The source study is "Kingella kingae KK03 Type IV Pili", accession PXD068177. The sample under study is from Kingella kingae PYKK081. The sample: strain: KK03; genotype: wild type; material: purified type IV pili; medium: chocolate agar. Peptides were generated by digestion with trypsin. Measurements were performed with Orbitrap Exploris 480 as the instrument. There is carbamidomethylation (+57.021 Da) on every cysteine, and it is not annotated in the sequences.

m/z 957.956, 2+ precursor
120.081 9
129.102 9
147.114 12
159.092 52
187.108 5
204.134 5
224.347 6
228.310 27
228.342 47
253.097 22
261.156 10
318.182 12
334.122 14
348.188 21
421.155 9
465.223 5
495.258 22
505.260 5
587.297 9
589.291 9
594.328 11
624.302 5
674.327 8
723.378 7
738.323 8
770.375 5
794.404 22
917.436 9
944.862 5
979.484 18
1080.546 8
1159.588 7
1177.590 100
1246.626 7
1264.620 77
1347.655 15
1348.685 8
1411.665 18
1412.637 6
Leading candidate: FGIWM[+15.9949]SPTGQAEVFSGGK
Assignment confidence: near certain, 99%
Other possibilities: nothing close
PTMs: oxidation on M5
Chemical formula: C87H127N21O26S
Theoretical neutral mass: 1913.8982 Da
Source protein: Hemoglobin-haptoglobin-utilization protein (NCTC10529_01094, A0AAX2J343)
Location: 156-173
Fragment assignments:
120.081 9 imm F
129.102 9 y1-H2O
147.114 12 y1
159.092 52 imm W
187.108 5 y2-NH3
204.134 5 y2
224.347 6 unassigned
228.310 27 unassigned
228.342 47 unassigned
253.097 22 unassigned
261.156 10 y3
318.182 12 b3
334.122 14 int(WM[+15.9949])
348.188 21 y4
421.155 9 int(WM[+15.9949]S)
465.223 5 unassigned
495.258 22 y5
505.260 5 unassigned
587.297 9 b5-CH4SO
589.291 9 y12++
594.328 11 y6
624.302 5 y13-NH3++
674.327 8 b6-CH4SO
723.378 7 y7
738.323 8 b6
770.375 5 unassigned
794.404 22 y8
917.436 9 unassigned
944.862 5 unassigned
979.484 18 y10
1080.546 8 y11
1159.588 7 y12-H2O
1177.590 100 y12
1246.626 7 y13-H2O
1264.620 77 y13
1347.655 15 y14-CH4SO
1348.685 8 unassigned
1411.665 18 y14
1412.637 6 unassigned